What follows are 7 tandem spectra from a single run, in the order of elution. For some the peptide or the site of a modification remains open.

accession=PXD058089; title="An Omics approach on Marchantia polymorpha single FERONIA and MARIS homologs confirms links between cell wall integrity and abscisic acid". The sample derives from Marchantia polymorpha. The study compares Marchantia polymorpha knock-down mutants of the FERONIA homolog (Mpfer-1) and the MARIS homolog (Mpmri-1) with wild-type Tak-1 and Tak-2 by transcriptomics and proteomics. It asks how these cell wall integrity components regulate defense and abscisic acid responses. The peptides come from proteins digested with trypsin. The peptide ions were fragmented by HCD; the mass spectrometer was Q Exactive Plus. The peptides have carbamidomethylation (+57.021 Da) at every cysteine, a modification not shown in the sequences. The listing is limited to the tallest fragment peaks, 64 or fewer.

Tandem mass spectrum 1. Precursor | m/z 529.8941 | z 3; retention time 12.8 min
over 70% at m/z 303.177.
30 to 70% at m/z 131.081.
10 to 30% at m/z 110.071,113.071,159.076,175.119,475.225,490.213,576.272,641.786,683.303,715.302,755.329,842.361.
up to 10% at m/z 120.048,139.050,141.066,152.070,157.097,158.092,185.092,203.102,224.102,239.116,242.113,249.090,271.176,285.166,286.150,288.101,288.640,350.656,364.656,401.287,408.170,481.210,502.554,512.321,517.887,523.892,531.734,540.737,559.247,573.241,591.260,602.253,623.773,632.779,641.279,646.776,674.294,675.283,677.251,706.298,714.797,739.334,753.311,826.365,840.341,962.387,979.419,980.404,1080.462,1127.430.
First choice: GTM(ox)TTTH(ox)SYTGDQR
Estimated confidence: possible
Observed mass: 1586.660 Da
Marked peaks:
110.071 H immonium
131.081 a2
141.066 b2-H2O
158.092 y1-NH3
159.076 b2
175.119 y1
185.092 TT-H2O internal
203.102 TT internal
242.113 b3-CH4SO
249.090 TM(ox) internal
285.166 y2-H2O
286.150 y2-NH3
288.101 b3-H2O
288.640 y5++
303.177 y2
475.225 y4
481.210 y8-H2O++
490.213 y8++
523.892 precursor-H2O+++
531.734 y9-H2O++
540.737 y9++
559.247 y5-NH3
576.272 y5
591.260 y10++
632.779 y11-H2O++
641.786 y11++
683.303 y12-CH4SO++
706.298 y12-H2O++
715.302 y12++
739.334 y6
826.365 y7
962.387 y8-NH3
979.419 y8
1080.462 y9

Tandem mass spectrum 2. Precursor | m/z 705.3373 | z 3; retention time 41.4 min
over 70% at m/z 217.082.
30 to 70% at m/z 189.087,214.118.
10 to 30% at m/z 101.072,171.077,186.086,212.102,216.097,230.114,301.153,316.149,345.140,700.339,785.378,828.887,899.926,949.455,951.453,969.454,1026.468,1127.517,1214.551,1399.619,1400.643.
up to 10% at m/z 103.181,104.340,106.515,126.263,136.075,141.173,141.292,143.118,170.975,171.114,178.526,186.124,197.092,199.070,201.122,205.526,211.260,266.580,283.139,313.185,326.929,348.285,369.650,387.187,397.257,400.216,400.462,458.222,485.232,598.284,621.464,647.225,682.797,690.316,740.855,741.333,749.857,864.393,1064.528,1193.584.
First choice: SEVAASAVGQSTGGPDSSEHLK
Estimated confidence: confident
Chemical formula: C86H140N26O36 | Calculated monoisotopic mass: 2112.9924 Da | Intensity explained: 63% | Observed mass: 2112.990 Da | Residues whose order the peaks leave open: S1-E2, G9-Q10, G14-E19, H20-K22
Marked peaks:
101.072 Q immonium
143.118 VA-CO internal
171.114 VA internal
186.086 GQ internal
189.087 a2
199.070 b2-H2O
212.102 GGP internal
216.097 QS internal
217.082 b2
230.114 AAS internal
316.149 b3
387.187 b4
397.257 y3
458.222 b5
485.232 y9++
598.284 b7-H2O
700.339 y14++
740.855 y15-H2O++
741.333 y15-NH3++
749.857 y15++
785.378 y16++
828.887 y17++
864.393 y18++
899.926 y19++
949.455 y20++
951.453 y9-H2O
969.454 y9
1026.468 y10
1127.517 y11
1214.551 y12
1399.619 y14

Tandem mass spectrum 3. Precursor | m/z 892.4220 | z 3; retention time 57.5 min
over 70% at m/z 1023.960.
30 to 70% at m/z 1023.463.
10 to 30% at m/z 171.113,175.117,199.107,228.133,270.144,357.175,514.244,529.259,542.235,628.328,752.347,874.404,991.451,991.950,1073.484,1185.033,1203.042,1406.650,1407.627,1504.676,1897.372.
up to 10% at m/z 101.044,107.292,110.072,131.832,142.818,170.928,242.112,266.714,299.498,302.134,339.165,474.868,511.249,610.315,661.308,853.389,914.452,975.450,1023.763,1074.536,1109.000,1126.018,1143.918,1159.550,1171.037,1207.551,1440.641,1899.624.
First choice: TPASTAVPYSGHPASSM(ox)TPNPSVNMR at M+2
Estimated confidence: probable
Chemical formula: C112H177N33O39S2 | Calculated monoisotopic mass: 2672.2323 Da | Intensity explained: 51% | Observed mass: 2674.244 Da (M+2 peak) | Residues whose order the peaks leave open: T1-P2, T5-A6, P8-H12, A14-T18, P19-M25
Marked peaks:
110.072 H immonium
171.113 a2
175.117 y1
199.107 b2
270.144 b3
339.165 b4-H2O
357.175 b4
511.249 b6-H2O
529.259 b6
542.235 PYSGH internal
610.315 b7-H2O
628.328 b7
914.452 y8
1023.463 y19++
1023.960 y19++ isotope
1406.650 b15-H2O
1407.627 y13
1504.676 y14

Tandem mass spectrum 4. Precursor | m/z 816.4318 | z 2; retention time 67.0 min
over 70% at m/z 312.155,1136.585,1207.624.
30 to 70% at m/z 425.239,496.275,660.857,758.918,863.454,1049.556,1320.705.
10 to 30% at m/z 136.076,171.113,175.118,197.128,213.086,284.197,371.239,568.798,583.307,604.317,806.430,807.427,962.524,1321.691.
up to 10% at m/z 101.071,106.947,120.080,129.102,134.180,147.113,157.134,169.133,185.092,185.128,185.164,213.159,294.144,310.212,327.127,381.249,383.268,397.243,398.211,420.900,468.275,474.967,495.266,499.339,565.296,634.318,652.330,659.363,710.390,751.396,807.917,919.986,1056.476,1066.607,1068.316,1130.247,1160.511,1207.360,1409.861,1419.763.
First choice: DPVLASSVGFCKPVR
Estimated confidence: confident
Chemical formula: C72H118N20O21S | Calculated monoisotopic mass: 1630.8501 Da | Intensity explained: 86% | Observed mass: 1630.849 Da | Residues whose order the peaks leave open: P13-V14
Marked peaks:
120.080 F immonium
157.134 LA-CO internal
169.133 PV-CO internal
175.118 y1
185.092 a2
185.128 LA internal
185.164 VL-CO internal
197.128 PV internal
213.086 b2
213.159 VL internal
284.197 VLA internal
294.144 b3-H2O
310.212 PVL internal
312.155 b3
371.239 y3
381.249 PVLA internal
397.243 a4
425.239 b4
496.275 b5
499.339 y4
565.296 b6-H2O
568.798 y10++
583.307 b6
604.317 y11++
652.330 b7-H2O
659.363 y5
660.857 y12++
710.390 y13++
751.396 b8-H2O
758.918 y14++
806.430 y6
807.427 precursor-H2O++
807.917 precursor-NH3++
863.454 y7
962.524 y8
1049.556 y9
1136.585 y10
1207.624 y11
1320.705 y12
1419.763 y13

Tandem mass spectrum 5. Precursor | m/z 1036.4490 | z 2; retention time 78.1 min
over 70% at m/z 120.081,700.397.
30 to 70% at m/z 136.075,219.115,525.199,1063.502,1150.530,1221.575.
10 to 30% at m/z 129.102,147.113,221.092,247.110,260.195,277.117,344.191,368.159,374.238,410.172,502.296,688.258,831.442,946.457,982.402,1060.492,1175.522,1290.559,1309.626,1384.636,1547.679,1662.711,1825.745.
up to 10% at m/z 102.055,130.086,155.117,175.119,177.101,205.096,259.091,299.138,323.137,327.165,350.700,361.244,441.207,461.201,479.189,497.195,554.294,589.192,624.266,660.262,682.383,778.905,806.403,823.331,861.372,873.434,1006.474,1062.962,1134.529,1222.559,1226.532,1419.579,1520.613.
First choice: M(ox)VYDYYASGAEDQW(ox)TLK
Estimated confidence: likely
Observed mass: 2070.883 Da
Marked peaks:
102.055 E immonium
129.102 y1-H2O
130.086 y1-NH3
136.075 Y immonium
147.113 y1
219.115 a2
247.110 b2
260.195 y2
361.244 y3
410.172 b3
461.201 b4-CH4SO
525.199 b4
624.266 b5-CH4SO
688.258 b5
806.403 y6
1006.474 y8
1063.502 y9
1150.530 y10
1221.575 y11
1384.636 y12
1547.679 y13
1662.711 y14

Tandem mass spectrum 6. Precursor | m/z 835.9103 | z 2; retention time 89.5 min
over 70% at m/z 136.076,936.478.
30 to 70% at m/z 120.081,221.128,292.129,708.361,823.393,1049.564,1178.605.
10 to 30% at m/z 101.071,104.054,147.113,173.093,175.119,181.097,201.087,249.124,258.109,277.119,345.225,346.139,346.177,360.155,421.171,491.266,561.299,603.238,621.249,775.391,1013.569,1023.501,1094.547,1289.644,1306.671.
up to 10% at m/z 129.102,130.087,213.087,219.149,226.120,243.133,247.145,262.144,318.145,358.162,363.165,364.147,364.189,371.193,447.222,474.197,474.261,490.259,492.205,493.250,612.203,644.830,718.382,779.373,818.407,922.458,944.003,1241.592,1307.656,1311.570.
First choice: EAYQEILDFSEGLR at M+1
Estimated confidence: confident
Chemical formula: C74H112N18O26 | Calculated monoisotopic mass: 1668.7995 Da | Intensity explained: 66% | Observed mass: 1669.806 Da (M+1 peak) | Residues whose order the peaks leave open: E1-A2, G12-L13
Marked peaks:
101.071 Q immonium
120.081 F immonium
136.076 Y immonium
173.093 a2
175.119 y1
201.087 b2
243.133 EI internal
258.109 QE internal
292.129 YQ internal
345.225 y3
346.139 b3-H2O
363.165 AYQ internal
364.147 b3
371.193 QEI internal
421.171 YQE internal
474.197 b4-H2O
474.261 y4
492.205 b4
561.299 y5
603.238 b5-H2O
621.249 b5
644.830 y11-H2O++
708.361 y6
823.393 y7
936.478 y8
1049.564 y9
1178.605 y10
1289.644 y11-NH3
1306.671 y11

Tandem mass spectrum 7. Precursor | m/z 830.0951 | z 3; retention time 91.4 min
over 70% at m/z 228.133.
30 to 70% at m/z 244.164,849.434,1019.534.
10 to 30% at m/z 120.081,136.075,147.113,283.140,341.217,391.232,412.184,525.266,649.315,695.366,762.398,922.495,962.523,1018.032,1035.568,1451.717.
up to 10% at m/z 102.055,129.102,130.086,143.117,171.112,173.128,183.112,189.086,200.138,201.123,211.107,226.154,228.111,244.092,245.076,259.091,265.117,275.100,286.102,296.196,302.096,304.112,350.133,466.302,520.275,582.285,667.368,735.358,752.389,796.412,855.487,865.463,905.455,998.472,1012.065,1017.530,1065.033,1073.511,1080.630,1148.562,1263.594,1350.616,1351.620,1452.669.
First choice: LNIPGQELGITSDEGLSLEEFPK at M+2
Estimated confidence: confident
Chemical formula: C110H176N26O39 | Calculated monoisotopic mass: 2485.2588 Da | Intensity explained: 81% | Observed mass: 2487.263 Da (M+2 peak) | Residues whose order the peaks leave open: L1-N2, P4-E7
Marked peaks:
102.055 E immonium
120.081 F immonium
129.102 y1-H2O
130.086 y1-NH3
143.117 LG-CO internal
147.113 y1
171.112 LG internal
173.128 LS-CO internal
183.112 LS-H2O internal
189.086 TS internal
200.138 a2
201.123 LS internal
211.107 b2-NH3
226.154 y2-H2O
228.133 b2
244.164 y2
245.076 DE internal
259.091 EE internal
283.140 PGQ internal
286.102 TSD-H2O internal
302.096 DEG internal
304.112 TSD internal
341.217 b3
391.232 y3
412.184 PGQE internal
520.275 y4
525.266 PGQEL internal
582.285 PGQELG internal
649.315 y5
735.358 b7-NH3
752.389 b7
762.398 y6
849.434 y7
865.463 b8
905.455 b9-NH3
922.495 b9
962.523 y8
1019.534 y9
1035.568 b10
1073.511 y20++
1148.562 y10
1263.594 y11
1350.616 y12
1351.620 y12 isotope